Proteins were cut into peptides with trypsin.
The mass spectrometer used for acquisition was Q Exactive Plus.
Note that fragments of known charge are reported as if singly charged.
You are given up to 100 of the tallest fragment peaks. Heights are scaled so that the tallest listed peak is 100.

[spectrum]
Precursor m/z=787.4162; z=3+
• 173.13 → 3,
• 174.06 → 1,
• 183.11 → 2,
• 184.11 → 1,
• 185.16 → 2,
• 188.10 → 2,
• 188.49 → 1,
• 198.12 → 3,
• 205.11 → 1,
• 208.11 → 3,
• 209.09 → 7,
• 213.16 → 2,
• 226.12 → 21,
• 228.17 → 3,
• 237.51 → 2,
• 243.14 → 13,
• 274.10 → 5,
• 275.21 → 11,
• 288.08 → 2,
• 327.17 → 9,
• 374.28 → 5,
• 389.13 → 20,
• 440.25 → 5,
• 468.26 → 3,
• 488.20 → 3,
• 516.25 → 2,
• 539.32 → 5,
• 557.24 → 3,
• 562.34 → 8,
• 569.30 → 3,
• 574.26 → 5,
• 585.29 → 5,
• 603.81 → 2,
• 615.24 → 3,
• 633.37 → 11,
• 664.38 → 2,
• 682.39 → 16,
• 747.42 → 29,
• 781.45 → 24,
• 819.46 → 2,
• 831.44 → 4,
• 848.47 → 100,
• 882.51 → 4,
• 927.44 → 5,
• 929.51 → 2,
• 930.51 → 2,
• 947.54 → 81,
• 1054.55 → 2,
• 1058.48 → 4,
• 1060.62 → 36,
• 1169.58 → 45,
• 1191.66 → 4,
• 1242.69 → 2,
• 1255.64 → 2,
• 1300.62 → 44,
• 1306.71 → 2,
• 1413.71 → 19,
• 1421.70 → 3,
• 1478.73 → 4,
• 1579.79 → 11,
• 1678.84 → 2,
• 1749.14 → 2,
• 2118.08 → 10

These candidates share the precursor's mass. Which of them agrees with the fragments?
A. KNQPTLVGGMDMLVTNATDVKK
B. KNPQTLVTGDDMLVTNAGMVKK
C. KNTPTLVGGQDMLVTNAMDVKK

Answer: B
Looking at matched b and y ions, we get 10 for A, 26 for B and 4 for C.

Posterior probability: 0.99
Fragment annotation: LV-CO internal (185.16), LV internal (213.16), b2-NH3 (226.12), VK internal (228.17), b2 (243.14), TGD internal (274.10), y2 (275.21), GDD internal (288.08), PQT internal (327.17), y3 (374.28), TGDD internal (389.13), PQTL internal (440.25), b4 (468.26), PQTLV internal (539.32), y5 (562.34), b5 (569.30), b11++ (585.29), y6 (633.37), b6-H2O (664.38), b6 (682.39), y7 (747.42), b7 (781.45), y8-NH3 (831.44), y8 (848.47), b8 (882.51), y9-H2O (929.51), y9-NH3 (930.51), y9 (947.54), b10 (1054.55), y10 (1060.62), b11 (1169.58), y11 (1191.66), b12 (1300.62), y12 (1306.71), b13 (1413.71), y13 (1421.70), y14 (1478.73), y15 (1579.79), y16 (1678.84), y20 (2118.08)